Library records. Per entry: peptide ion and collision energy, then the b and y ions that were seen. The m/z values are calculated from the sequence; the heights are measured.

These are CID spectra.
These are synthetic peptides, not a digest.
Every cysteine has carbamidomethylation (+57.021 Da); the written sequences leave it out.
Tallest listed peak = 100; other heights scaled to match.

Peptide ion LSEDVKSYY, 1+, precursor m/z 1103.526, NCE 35
[330.17 1] = b3,[345.14 1] = y2,[432.18 1] = y3,[445.19 8] = b4,[544.26 31] = b5,[560.27 31] = y4,[659.34 19] = y5,[672.36 14] = b6,[759.39 47] = b7,[774.37 7] = y6,
[903.41 7] = y7,[922.45 100] = b8,[990.44 2] = y8

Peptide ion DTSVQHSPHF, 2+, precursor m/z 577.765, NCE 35
[166.09 2] = y1,[217.08 4] = b2,[303.15 29] = y2,[304.11 8] = b3,[312.65 1] = y5++,[376.68 2] = y6++,[378.17 3] = b7++,[400.20 21] = y3,[403.18 4] = b4,[426.21 12] = y7++,
[426.70 12] = b8++,[469.73 51] = y8++,[487.23 27] = y4,[495.23 73] = b9++,[520.25 100] = y9++,[531.24 6] = b5,[624.29 33] = y5,[668.30 24] = b6,[752.35 19] = y6,[755.33 16] = b7,
[851.42 10] = y7,[852.38 11] = b8,[938.45 11] = y8,[989.44 4] = b9,[1039.50 1] = y9

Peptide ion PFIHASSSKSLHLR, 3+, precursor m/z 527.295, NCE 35
[175.12 4] = y1,[213.13 2] = y3++,[245.13 23] = b2,[248.14 1] = b4++,[269.68 1] = y4++,[288.20 3] = y2,[313.19 9] = y5++,[327.17 2] = b6++,[358.21 6] = b3,[370.69 1] = b7++,
[377.24 6] = y6++,[414.21 3] = b8++,[420.76 4] = y7++,[425.26 11] = y3,[464.27 5] = y8++,[478.25 10] = b9++,[495.27 26] = b4,[521.77 24] = b10++,[538.35 8] = y4,[543.31 25] = y10++,
[566.31 5] = b5,[578.31 4] = b11++,[611.84 70] = y11++,[625.38 23] = y5,[646.84 3] = b12++,[653.34 8] = b6,[668.38 100] = y12++,[703.38 7] = b13++,[740.37 2] = b7,[741.91 32] = y13++,
[753.47 12] = y6,[827.40 10] = b8,[840.51 2] = y7,[927.54 1] = y8,[955.50 3] = b9,[1014.57 4] = y9,[1042.53 1] = b10,[1085.61 2] = y10,[1155.62 1] = b11,[1222.67 1] = y11

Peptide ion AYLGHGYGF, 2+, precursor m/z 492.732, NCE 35
[166.09 29] = y1,[223.11 25] = y2,[235.11 38] = b2,[300.15 1] = b6++,[319.14 1] = y6++,[348.19 11] = b3,[375.68 27] = y7++,[381.68 1] = b7++,[386.17 3] = y3,[405.21 2] = b4,
[410.19 19] = b8++,[443.19 5] = y4,[457.21 12] = y8++,[542.27 5] = b5,[580.25 3] = y5,[599.29 3] = b6,[637.27 43] = y6,[750.36 100] = y7,[762.36 42] = b7,[819.38 41] = b8,
[913.42 2] = y8

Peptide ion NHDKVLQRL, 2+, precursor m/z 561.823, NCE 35
[252.11 23] = b2,[265.18 1] = y4++,[288.20 7] = y2,[354.20 1] = b6++,[367.14 18] = b3,[416.26 21] = y3,[418.22 5] = b7++,[436.27 5] = y7++,[495.23 6] = b4,[496.28 100] = b8++,
[504.80 84] = y8++,[529.35 42] = y4,[594.30 4] = b5,[628.41 30] = y5,[707.38 4] = b6,[756.51 41] = y6,[835.44 6] = b7,[871.54 43] = y7,[991.54 6] = b8

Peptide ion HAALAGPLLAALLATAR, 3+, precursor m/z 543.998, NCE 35
[174.11 1] = y3++,[175.12 4] = y1,[197.12 1] = b4++,[209.10 2] = b2,[246.16 15] = y2,[261.15 3] = b6++,[266.17 2] = y5++,[280.14 2] = b3,[309.67 2] = b7++,[347.20 49] = y3,
[358.23 4] = y7++,[366.21 4] = b8++,[393.22 4] = b4,[418.24 57] = y4,[422.76 20] = b9++,[450.29 6] = y9++,[458.27 42] = b10++,[464.26 5] = b5,[493.79 60] = b11++,[506.83 11] = y10++,
[521.28 12] = b6,[531.32 35] = y5,[550.33 42] = b12++,[555.36 2] = y11++,[606.88 85] = b13++,[618.34 2] = b7,[619.39 3] = y13++,[642.40 100] = b14++,[644.41 14] = y6,[692.92 57] = b15++,
[711.45 1] = y15++,[715.45 22] = y7,[728.44 5] = b16++,[731.42 10] = b8,[746.96 3] = y16++,[786.48 10] = y8,[844.50 7] = b9,[899.57 2] = y9,[915.54 1] = b10,[986.58 5] = b11,
[1099.66 3] = b12

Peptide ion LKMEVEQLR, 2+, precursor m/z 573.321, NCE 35
[175.12 1] = y1,[242.19 17] = b2,[273.16 1] = y4++,[288.20 5] = y2,[373.23 9] = b3,[387.21 1] = y6++,[416.26 7] = y3,[452.73 1] = y7++,[486.27 1] = b8++,[502.27 4] = b4,
[516.78 19] = y8++,[545.30 15] = y4,[601.34 5] = b5,[644.37 18] = y5,[730.38 3] = b6,[773.42 27] = y6,[858.44 2] = b7,[904.46 100] = y7,[971.52 3] = b8,[1032.55 1] = y8

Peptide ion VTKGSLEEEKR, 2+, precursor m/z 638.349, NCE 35
[201.12 2] = b2,[237.14 1] = b5++,[293.68 1] = b6++,[303.21 29] = y2,[329.22 2] = b3,[358.20 1] = b7++,[386.24 8] = b4,[402.22 1] = y6++,[432.26 10] = y3,[473.27 4] = b5,
[474.24 6] = y8++,[487.25 1] = b9++,[538.29 100] = y9++,[551.29 1] = b10++,[561.30 16] = y4,[586.36 4] = b6,[588.81 41] = y10++,[690.34 12] = y5,[715.40 4] = b7,[803.43 10] = y6,
[844.44 2] = b8,[890.46 14] = y7,[947.48 69] = y8,[973.48 16] = b9,[1075.57 11] = y9,[1101.58 7] = b10

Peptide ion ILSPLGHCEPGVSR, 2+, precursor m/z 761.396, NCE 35
[227.18 1] = b2,[262.15 3] = y2,[314.21 4] = b3,[361.22 3] = y3,[402.69 1] = y7++,[411.26 1] = b4,[418.24 1] = y4,[471.22 6] = y8++,[499.73 9] = y9++,[504.25 1] = b9++,
[515.29 24] = y5,[524.34 4] = b5,[556.27 4] = y10++,[581.29 9] = b11++,[581.37 9] = b6,[604.80 100] = y11++,[630.82 4] = b12++,[644.34 8] = y6,[648.31 80] = y12++,[674.34 2] = b13++,
[704.85 8] = y13++,[718.42 10] = b7,[804.37 17] = y7,[878.46 4] = b8,[941.43 12] = y8,[998.45 18] = y9,[1007.50 20] = b9,[1104.55 1] = b10,[1111.53 4] = y10,[1161.57 1] = b11,
[1208.58 10] = y11,[1260.64 4] = b12,[1295.62 7] = y12,[1347.67 7] = b13,[1408.70 1] = y13

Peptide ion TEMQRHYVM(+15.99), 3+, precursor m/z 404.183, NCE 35
[166.05 6] = y1,[231.10 10] = b2,[265.12 1] = y2,[283.13 1] = y4++,[323.65 1] = b5++,[361.18 1] = y5++,[362.14 1] = b3,[392.18 10] = b6++,[425.21 2] = y6++,[428.18 1] = y3,
[473.71 10] = b7++,[490.20 1] = b4,[490.73 100] = y7++,[523.25 32] = b8++,[555.25 27] = y8++,[565.24 1] = y4,[646.30 1] = b5,[721.35 1] = y5,[783.36 1] = b6,[849.40 1] = y6,
[946.42 1] = b7

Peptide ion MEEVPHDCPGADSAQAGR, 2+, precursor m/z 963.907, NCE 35
[303.18 1] = y3,[390.13 7] = b3,[431.24 1] = y4,[489.20 3] = b4,[502.27 1] = y5,[545.24 1] = y11++,[586.25 1] = b5,[589.31 29] = y6,[671.28 11] = y13++,[704.33 4] = y7,
[713.27 1] = b13++,[719.81 100] = y14++,[723.31 4] = b6,[769.34 11] = y15++,[775.37 5] = y8,[832.39 4] = y9,[833.87 5] = y16++,[838.34 12] = b7,[898.39 2] = y17++,[929.44 34] = y10,
[998.37 12] = b8,[1089.47 28] = y11,[1095.42 1] = b9,[1152.44 1] = b10,[1204.50 17] = y12,[1223.48 3] = b11,[1338.51 13] = b12,[1341.56 5] = y13,[1425.54 1] = b13,[1438.61 41] = y14,
[1496.58 1] = b14,[1537.68 1] = y15,[1624.64 1] = b15,[1666.72 1] = y16,[1695.67 1] = b16,[1752.70 1] = b17